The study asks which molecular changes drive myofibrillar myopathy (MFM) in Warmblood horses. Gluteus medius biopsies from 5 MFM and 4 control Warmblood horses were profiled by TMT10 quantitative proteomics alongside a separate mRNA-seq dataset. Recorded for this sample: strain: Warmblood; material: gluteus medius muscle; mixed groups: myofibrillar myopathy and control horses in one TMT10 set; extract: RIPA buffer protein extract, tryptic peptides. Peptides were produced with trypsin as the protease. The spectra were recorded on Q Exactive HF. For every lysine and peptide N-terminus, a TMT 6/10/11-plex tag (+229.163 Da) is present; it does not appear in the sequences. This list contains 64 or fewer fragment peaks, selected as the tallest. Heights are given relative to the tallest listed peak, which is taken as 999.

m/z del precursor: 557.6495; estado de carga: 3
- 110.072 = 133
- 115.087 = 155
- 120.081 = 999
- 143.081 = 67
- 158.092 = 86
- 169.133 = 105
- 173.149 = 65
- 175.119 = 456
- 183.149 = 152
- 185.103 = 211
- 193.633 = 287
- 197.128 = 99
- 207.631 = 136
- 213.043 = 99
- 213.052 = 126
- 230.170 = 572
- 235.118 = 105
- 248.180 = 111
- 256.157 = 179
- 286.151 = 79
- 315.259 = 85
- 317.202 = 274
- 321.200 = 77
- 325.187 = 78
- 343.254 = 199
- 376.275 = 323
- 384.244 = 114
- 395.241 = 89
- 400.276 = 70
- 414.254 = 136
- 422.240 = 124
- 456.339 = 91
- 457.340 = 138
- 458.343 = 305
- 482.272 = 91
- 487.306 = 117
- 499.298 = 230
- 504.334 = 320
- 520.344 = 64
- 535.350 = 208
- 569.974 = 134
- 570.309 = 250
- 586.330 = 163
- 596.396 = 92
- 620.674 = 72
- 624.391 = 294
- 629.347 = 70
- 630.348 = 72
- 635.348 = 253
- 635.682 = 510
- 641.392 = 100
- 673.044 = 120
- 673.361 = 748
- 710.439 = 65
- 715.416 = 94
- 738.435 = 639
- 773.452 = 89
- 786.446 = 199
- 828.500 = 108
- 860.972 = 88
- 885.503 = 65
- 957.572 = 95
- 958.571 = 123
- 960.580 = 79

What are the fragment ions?
175.119 y1, 499.298 y4, 586.330 y5, 673.361 y6, 786.446 y7, 629.347 y11²⁺, 317.202 b1, 414.254 b2, 624.391 b4, 738.435 b5, 885.503 b6, 158.092 y1-NH3, 286.151 y2-NH3, 482.272 y4-NH3, 596.396 a4, 710.439 a5, 325.187 internal PLN, 422.240 internal PPLN, 120.081 imm. F, 230.170 tag ion

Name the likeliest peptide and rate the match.
SPPLNFLSSPVQR
P(correct): 99%
Other possibilities: none close

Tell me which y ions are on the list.
y1, y4, y5, y6, y7 and y11.

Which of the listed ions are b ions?
b1, b2, b4, b5 and b6.